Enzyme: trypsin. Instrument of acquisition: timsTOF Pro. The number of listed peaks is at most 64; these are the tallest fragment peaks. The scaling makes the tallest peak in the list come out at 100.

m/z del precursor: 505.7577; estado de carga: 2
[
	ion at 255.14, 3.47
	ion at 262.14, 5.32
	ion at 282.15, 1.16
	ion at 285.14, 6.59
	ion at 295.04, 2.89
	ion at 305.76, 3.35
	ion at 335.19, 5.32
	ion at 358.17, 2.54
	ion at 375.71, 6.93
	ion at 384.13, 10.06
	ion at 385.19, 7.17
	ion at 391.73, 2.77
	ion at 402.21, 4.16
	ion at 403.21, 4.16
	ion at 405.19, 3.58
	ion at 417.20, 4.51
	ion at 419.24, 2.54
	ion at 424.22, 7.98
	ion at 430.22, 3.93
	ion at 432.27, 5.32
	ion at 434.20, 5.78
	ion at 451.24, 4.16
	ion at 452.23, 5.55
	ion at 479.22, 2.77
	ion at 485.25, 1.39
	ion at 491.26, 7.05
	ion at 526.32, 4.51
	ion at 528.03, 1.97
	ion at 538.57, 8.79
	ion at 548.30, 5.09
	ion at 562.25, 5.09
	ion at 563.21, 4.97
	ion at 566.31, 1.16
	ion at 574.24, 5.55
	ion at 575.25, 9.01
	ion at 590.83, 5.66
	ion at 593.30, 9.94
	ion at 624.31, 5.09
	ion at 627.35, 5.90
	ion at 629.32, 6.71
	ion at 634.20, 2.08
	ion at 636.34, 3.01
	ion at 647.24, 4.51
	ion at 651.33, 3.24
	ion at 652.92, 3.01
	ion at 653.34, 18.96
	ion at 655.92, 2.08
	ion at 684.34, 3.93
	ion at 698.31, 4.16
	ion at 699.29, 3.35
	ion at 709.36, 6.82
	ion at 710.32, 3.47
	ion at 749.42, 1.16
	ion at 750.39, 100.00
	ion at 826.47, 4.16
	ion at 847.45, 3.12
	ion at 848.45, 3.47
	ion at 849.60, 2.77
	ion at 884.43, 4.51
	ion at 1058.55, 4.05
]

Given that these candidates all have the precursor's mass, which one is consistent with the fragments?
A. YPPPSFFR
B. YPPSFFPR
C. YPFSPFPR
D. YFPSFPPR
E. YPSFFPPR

Answer B: YPPSFFPR.

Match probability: 98%
Ion assignments: 255.14 = y2-NH3; 282.15 = PPS internal; 358.17 = b3; 402.21 = y3-NH3; 419.24 = y3; 424.22 = y7 2+; 548.30 = y4-H2O; 566.31 = y4; 653.34 = y5; 750.39 = y6; 847.45 = y7